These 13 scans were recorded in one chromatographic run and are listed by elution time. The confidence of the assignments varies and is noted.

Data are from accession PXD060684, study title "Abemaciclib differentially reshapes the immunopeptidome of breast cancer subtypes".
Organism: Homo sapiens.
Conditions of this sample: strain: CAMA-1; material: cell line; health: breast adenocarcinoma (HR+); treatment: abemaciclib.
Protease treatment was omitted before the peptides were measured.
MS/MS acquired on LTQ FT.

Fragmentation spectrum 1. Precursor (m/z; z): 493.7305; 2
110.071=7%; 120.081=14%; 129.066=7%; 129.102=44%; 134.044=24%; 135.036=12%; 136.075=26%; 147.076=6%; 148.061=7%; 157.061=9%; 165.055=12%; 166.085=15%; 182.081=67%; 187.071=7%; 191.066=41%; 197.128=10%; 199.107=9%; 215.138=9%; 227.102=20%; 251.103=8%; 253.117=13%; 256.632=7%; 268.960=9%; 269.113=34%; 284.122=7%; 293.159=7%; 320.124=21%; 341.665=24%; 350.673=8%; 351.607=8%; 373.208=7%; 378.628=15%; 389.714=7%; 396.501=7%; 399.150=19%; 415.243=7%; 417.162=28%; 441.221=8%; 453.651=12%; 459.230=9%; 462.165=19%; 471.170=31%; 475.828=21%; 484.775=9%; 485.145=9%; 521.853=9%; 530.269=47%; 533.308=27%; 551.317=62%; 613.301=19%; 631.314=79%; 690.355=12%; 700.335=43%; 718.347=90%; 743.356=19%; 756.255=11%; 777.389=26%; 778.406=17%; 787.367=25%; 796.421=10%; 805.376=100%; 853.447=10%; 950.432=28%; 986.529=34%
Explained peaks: [(805.376, "b8"), (718.347, "b7"), (182.081, "y1"), (530.269, "b5"), (700.335, "y6"), (269.113, "y2"), (777.389, "a8"), (136.075, "immonium Y"), (787.367, "y7"), (341.665, "y6-H2O^2"), (613.301, "y5"), (690.355, "a7"), (459.230, "int QSSR"), (350.673, "y6^2"), (251.103, "y2-H2O"), (256.632, "b5-H2O^2")]
Ranking:
1) AQSSRSTSY, 90%
2) KGSRSDSSY, 5%
Formula: C39H63N13O17 | Neutral mass: 985.446 Da | Order not shown by the fragments: A1-Q2, S6-T7

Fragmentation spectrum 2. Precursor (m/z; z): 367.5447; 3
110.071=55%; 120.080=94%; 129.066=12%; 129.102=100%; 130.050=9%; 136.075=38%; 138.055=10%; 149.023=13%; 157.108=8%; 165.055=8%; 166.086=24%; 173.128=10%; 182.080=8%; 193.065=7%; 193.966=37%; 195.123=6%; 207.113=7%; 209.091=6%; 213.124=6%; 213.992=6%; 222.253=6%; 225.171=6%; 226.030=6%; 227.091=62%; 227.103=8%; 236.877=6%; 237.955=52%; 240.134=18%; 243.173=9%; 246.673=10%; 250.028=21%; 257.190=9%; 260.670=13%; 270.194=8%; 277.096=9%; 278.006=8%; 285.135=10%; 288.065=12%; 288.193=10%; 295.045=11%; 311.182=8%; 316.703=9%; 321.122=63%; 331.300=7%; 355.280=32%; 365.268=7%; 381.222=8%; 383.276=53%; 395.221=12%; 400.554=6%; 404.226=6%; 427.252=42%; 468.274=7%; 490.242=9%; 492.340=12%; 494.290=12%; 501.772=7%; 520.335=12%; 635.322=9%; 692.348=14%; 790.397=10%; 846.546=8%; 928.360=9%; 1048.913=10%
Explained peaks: [(120.080, "immonium F"), (110.071, "immonium H"), (383.276, "b3"), (355.280, "a3"), (166.086, "y1"), (260.670, "b4^2"), (395.221, "b7-H2O^2"), (492.340, "a4"), (520.335, "b4"), (270.194, "b2"), (468.274, "b8^2"), (365.268, "b3-H2O"), (404.226, "b7^2")]
Ranking:
1) RIIHTGEKF, 98%
Formula: C50H81N15O13 | Neutral mass: 1099.612 Da | Order not shown by the fragments: R1-I2, T5-E7

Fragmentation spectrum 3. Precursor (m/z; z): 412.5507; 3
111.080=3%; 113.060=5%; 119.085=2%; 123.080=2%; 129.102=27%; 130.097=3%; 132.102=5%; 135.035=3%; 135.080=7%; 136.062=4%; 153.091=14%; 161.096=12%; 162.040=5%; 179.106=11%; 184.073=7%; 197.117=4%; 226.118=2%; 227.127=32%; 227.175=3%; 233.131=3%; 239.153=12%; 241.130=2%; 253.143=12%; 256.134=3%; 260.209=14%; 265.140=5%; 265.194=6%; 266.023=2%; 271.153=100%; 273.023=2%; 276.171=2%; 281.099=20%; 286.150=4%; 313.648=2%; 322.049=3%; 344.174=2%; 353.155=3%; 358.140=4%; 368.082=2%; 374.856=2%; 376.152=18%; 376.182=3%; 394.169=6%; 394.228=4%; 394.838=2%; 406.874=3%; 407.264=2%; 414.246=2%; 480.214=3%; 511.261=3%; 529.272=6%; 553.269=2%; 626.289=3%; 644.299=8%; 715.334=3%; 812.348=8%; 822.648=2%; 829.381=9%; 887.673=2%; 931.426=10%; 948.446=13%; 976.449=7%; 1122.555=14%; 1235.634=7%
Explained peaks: [(948.446, "a8"), (829.381, "b7"), (812.348, "b7-NH3"), (644.299, "b5"), (1235.634, "p"), (976.449, "b8"), (529.272, "b4"), (265.140, "b4^2"), (132.102, "y1"), (286.150, "b2"), (715.334, "b6"), (511.261, "b4-H2O"), (626.289, "b5-H2O"), (256.134, "b4-H2O^2"), (480.214, "b8-NH3^2"), (406.874, "p-NH3^3"), (414.246, "b3"), (313.648, "b5-H2O^2"), (407.264, "y3")]
Ranking:
1) REKDDANFKL, 99%
Formula: C53H86N16O18 | Neutral mass: 1234.630 Da | Order not shown by the fragments: R1-E2

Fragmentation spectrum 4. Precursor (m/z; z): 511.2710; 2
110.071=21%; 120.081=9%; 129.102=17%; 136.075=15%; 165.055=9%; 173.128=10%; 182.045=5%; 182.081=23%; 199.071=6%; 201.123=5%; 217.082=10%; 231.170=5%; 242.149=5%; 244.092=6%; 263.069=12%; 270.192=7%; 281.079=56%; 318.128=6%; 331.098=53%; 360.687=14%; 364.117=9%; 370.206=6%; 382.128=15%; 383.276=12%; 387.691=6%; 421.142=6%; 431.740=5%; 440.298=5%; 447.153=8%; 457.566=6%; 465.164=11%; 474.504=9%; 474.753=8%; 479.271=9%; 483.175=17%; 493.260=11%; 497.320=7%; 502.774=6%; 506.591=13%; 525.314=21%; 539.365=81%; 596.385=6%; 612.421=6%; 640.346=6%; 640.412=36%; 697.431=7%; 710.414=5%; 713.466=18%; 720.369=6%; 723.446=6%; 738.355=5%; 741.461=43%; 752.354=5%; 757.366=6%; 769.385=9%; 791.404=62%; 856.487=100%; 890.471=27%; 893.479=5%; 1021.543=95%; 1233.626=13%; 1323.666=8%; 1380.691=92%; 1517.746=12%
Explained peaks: [(856.487, "b8"), (539.365, "b5"), (281.079, "y2"), (741.461, "b7"), (640.412, "b6"), (713.466, "a7"), (483.175, "y4"), (382.128, "y3"), (263.069, "y2-H2O"), (383.276, "b3"), (465.164, "y4-H2O"), (217.082, "y2-CH4SO"), (364.117, "y3-H2O"), (479.271, "p-CH4SO^2"), (270.192, "b2"), (318.128, "y3-CH4SO"), (612.421, "a6"), (723.446, "b7-H2O"), (440.298, "b4"), (752.354, "y7")]
Ranking:
1) RLIGVTTDM[+15.9949], 99%
Formula: C42H76N12O15S | Neutral mass: 1020.527 Da | Order not shown by the fragments: R1-L2

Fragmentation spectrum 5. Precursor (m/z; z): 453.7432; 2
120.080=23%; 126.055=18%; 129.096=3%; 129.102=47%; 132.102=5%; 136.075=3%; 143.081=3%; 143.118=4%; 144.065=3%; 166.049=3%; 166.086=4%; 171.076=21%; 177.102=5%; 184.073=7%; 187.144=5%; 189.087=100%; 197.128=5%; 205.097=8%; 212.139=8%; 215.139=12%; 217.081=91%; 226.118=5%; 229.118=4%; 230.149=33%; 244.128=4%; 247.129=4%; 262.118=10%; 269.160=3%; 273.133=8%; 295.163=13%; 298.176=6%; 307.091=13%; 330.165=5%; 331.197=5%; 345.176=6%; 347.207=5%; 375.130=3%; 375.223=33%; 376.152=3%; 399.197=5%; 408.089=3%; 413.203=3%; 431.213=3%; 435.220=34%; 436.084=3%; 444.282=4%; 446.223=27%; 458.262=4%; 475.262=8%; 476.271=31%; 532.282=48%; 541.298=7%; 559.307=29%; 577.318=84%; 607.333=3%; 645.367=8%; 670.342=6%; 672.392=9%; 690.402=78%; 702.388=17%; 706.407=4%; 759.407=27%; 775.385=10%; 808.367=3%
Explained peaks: [(189.087, "a2"), (217.081, "b2"), (577.318, "y5"), (690.402, "y6"), (375.223, "y3"), (230.149, "int TK"), (476.271, "y4"), (559.307, "y5-H2O"), (446.223, "int TTKD"), (215.139, "int IT"), (775.385, "b7"), (672.392, "y6-H2O"), (212.139, "int TK-H2O"), (345.176, "int TKD"), (330.165, "b3"), (331.197, "int TTK"), (187.144, "int IT-CO"), (197.128, "int IT-H2O"), (132.102, "y1"), (229.118, "y2-H2O"), (244.128, "int KD"), (247.129, "y2"), (458.262, "y4-H2O"), (444.282, "int ITTK"), (413.203, "b4-H2O"), (431.213, "b4")]
Ranking:
1) SEITTKDL, 98%
Formula: C38H67N9O16 | Neutral mass: 905.472 Da | Order not shown by the fragments: S1-E2
Likely co-fragmented peptide: FGGLGGGSVR (2+), giving b2 205.097, b3 262.118, y5 475.262, y6 532.282, y7 645.367, y8 702.388, y9 759.407

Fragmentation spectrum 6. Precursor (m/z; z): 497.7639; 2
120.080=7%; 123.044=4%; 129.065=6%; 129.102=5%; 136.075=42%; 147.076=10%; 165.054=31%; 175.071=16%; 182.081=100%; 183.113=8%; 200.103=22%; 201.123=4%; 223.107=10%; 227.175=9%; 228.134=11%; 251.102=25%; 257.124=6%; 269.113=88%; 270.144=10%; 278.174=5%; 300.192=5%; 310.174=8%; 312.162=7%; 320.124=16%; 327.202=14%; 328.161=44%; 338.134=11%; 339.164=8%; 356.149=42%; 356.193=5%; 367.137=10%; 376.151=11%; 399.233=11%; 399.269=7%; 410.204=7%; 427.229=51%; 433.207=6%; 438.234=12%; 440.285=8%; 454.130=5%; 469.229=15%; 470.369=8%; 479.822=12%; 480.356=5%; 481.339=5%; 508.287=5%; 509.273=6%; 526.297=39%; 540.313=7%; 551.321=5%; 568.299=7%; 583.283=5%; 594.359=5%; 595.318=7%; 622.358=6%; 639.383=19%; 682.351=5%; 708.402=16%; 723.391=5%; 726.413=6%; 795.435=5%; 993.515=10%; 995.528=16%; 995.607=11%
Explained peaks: [(182.081, "y1"), (269.113, "y2"), (427.229, "b4"), (328.161, "b3"), (356.149, "y3"), (136.075, "immonium Y"), (526.297, "b5"), (251.102, "y2-H2O"), (200.103, "b2"), (639.383, "b6"), (175.071, "int SS"), (708.402, "b7-H2O"), (469.229, "y4"), (327.202, "int QVV"), (228.134, "int QV"), (338.134, "y3-H2O"), (399.233, "a4"), (147.076, "int SS-CO"), (440.285, "int QVVL"), (183.113, "int LS-H2O"), (410.204, "b4-NH3"), (568.299, "y5"), (257.124, "int QQ"), (622.358, "b6-NH3"), (509.273, "b5-NH3"), (726.413, "b7"), (300.192, "int VLS"), (356.193, "int QQV"), (508.287, "b5-H2O"), (201.123, "int LS")]
Ranking:
1) AQQVVLSSY, 99%
Formula: C44H71N11O15 | Neutral mass: 993.513 Da | Order not shown by the fragments: A1-Q2

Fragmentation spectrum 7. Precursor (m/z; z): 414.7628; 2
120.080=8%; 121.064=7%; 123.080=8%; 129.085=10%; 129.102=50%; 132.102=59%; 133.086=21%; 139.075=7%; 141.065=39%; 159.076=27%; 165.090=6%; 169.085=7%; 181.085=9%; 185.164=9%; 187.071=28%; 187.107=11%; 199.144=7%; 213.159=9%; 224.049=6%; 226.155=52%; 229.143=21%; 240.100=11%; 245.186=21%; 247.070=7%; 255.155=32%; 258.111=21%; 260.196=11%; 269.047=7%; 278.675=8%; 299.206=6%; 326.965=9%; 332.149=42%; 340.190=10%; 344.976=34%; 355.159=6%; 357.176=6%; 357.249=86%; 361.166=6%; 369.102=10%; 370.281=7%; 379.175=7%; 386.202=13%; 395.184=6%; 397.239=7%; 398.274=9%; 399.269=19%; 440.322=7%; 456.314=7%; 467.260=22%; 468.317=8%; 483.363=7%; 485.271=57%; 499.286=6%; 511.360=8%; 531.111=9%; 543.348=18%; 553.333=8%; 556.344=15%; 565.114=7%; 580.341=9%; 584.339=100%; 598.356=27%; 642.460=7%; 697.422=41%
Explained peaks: [(584.339, "b6"), (132.102, "y1"), (485.271, "b5"), (697.422, "b7"), (187.071, "b2"), (159.076, "a2"), (467.260, "b5-H2O"), (258.111, "b3"), (245.186, "y2"), (556.344, "a6"), (386.202, "b4"), (240.100, "b3-H2O"), (398.274, "int AKVV"), (440.322, "int KVVL"), (299.206, "int AKV")]
Ranking:
1) GEAKVVLL, 90%
Formula: C38H69N9O11 | Neutral mass: 827.511 Da | Order not shown by the fragments: G1-E2

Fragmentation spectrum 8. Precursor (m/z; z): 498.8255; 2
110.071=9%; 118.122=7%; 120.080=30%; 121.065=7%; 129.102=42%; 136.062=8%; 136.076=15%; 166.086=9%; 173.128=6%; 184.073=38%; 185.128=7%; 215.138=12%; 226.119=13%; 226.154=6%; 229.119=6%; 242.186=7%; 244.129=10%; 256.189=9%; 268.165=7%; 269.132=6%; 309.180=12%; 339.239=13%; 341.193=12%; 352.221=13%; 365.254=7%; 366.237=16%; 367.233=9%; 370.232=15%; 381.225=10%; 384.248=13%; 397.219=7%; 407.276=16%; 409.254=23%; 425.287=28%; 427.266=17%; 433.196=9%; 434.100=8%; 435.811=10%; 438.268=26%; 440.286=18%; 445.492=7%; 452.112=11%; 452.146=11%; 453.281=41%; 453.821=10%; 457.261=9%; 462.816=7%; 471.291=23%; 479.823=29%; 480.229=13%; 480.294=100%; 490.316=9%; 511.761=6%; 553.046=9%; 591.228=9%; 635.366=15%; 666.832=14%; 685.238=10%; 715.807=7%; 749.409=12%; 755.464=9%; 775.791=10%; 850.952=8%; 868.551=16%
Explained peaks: [(453.281, "b4"), (425.287, "a4"), (868.551, "y8"), (339.239, "b3"), (490.316, "p-NH3^2"), (755.464, "y7"), (242.186, "b2")]
Ranking:
1) KLPNSLIVL, 30%
2) KLLKGIPDL, 5%
Neutral mass: 995.636 Da

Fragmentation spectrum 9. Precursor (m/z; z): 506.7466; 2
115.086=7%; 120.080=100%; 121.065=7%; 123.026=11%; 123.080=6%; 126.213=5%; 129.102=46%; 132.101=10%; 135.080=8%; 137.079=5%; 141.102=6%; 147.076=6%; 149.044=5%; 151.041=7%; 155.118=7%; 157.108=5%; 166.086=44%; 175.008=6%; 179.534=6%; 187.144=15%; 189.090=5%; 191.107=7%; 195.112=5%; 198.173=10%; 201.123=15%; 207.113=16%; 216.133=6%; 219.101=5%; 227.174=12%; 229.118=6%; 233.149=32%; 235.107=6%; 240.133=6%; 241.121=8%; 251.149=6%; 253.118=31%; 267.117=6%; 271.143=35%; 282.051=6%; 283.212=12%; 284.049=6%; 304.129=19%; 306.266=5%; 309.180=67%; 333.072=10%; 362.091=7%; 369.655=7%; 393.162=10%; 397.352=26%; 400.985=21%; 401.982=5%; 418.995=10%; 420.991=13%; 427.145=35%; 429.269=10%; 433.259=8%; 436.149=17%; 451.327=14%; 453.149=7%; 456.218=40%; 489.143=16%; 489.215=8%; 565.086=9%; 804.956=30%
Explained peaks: -
Ranking: no reliable match
Neutral mass: 1011.479 Da

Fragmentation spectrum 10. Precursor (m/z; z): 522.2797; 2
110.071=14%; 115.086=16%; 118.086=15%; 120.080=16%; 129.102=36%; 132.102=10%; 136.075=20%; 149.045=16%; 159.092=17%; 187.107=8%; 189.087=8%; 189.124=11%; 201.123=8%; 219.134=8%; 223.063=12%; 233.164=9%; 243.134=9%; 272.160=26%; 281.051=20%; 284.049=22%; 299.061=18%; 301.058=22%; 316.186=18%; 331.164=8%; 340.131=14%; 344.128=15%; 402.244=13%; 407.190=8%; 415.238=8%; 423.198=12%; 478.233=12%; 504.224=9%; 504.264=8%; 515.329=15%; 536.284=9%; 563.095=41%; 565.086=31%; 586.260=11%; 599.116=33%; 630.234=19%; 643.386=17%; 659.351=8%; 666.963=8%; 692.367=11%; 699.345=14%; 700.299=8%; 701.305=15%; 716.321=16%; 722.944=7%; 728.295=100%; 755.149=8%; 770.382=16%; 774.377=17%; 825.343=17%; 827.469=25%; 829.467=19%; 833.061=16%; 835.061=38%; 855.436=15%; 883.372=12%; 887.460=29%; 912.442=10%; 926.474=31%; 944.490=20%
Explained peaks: [(129.102, "a2"), (926.474, "b9"), (887.460, "y8"), (136.075, "immonium Y"), (774.377, "y7"), (855.436, "b8"), (118.086, "y1"), (110.071, "immonium H"), (692.367, "b7"), (189.124, "y2"), (659.351, "y6")]
Ranking:
1) GVIDGHIYAV, 95%
Formula: C48H74N12O14 | Neutral mass: 1042.545 Da | Order not shown by the fragments: G1-V2, G5-I7

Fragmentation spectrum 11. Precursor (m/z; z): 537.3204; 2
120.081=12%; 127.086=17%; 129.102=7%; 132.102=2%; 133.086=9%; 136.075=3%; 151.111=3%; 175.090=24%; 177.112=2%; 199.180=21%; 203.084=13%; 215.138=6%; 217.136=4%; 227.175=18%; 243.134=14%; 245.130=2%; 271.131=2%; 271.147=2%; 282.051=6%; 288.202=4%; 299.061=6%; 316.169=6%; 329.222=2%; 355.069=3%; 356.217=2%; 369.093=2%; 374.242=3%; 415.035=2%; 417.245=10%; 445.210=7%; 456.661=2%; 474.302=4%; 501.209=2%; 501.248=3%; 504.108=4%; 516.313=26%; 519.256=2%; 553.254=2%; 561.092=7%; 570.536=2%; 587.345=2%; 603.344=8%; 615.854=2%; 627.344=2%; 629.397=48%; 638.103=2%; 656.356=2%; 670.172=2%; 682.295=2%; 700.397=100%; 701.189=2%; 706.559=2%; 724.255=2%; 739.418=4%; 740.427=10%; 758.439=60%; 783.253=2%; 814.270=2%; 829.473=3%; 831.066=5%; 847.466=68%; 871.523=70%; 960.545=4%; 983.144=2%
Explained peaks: -
Ranking: unassigned
Neutral mass: 1072.626 Da
Seems to contain ions of: AMIELVERL (2+), giving y1 132.102, b2 203.084, y2 288.202, b3 316.169, y3 417.245, b4 445.210, y4 516.313, y5 629.397, y6 758.439, y7 871.523

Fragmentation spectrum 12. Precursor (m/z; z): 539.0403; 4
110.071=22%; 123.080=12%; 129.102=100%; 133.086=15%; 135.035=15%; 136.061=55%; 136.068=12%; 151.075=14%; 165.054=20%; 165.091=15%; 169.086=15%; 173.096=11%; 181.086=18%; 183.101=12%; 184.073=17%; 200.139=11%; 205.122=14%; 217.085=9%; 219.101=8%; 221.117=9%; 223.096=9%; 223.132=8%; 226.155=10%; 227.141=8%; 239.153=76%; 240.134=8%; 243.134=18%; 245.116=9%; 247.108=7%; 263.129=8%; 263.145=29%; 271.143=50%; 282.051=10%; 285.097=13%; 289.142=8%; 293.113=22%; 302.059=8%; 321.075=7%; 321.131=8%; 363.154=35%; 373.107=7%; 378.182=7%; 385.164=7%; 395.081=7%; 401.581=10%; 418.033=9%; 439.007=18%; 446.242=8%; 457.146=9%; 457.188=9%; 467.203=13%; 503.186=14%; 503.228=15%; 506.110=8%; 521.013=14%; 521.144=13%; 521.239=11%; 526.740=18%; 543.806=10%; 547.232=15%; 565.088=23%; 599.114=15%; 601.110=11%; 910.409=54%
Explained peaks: -
Ranking: none found
Neutral mass: 2152.132 Da

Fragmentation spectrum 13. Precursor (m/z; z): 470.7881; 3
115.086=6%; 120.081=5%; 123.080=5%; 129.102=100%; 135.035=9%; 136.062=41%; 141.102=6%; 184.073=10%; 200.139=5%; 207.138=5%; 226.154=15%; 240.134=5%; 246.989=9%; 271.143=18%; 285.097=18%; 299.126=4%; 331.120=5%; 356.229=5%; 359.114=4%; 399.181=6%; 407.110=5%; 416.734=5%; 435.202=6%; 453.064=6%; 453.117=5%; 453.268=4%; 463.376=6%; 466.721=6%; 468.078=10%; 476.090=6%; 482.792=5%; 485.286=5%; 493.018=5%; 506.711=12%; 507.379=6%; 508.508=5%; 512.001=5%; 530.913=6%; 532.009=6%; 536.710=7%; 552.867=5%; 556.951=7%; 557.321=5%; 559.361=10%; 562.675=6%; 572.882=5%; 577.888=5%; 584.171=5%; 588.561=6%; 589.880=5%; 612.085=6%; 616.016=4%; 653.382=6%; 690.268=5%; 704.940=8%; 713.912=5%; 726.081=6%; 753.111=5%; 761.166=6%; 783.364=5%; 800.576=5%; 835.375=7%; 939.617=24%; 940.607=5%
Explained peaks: -
Ranking: no reliable match
Neutral mass: 1409.342 Da